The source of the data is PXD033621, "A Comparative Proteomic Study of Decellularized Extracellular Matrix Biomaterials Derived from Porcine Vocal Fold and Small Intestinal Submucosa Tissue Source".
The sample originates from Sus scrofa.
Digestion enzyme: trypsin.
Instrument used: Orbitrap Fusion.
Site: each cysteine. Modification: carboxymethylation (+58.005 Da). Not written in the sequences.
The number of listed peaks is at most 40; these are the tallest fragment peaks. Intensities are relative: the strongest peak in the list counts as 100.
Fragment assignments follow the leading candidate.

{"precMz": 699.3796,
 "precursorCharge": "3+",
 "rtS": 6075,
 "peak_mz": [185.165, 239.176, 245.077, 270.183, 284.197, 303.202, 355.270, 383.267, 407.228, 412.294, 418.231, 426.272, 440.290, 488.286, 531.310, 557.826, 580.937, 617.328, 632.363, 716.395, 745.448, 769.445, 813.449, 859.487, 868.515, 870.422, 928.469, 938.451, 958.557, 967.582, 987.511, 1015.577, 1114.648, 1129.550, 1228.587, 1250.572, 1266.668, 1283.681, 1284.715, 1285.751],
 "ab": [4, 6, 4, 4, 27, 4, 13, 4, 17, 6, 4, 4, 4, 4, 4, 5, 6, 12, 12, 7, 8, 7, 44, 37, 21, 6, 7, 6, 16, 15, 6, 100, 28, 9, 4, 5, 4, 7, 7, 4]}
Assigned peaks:
| m/z | ion |
|---|---|
| 488.29 | y4 |
| 617.33 | y5 +E |
| 716.40 | y6 +V |
| 813.45 | y7 +P |
| 407.23 | y7++ |
| 928.47 | y8 +D |
| 1129.55 | y10 +NS |
| 412.29 | b4 |
| 769.45 | b7 +LDE |
| 868.52 | b8 +V |
| 967.58 | b9 +V |
| 1283.68 | b12 +NSD |
| 1266.67 | b12-NH3 |
Putative peptide: KLGILDEVVNSDPVEEAIR
P(correct): 99%
Monoisotopic mass: 2095.1161 Da | Mass error: +0.4 ppm | Bonds covered: 9 of 18 | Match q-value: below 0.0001 | Precursor neutral mass: 2095.117 Da
Looks chimeric with: LGLVGVNLTLDGVK, charge 2, m/z 699.42; its peaks: b3 284.20, y3 303.20, b4 383.27, y4 418.23, b5 440.29, y6 632.36, y7 745.45, y8 859.49, y9 958.56, y10 1015.58, y11 1114.65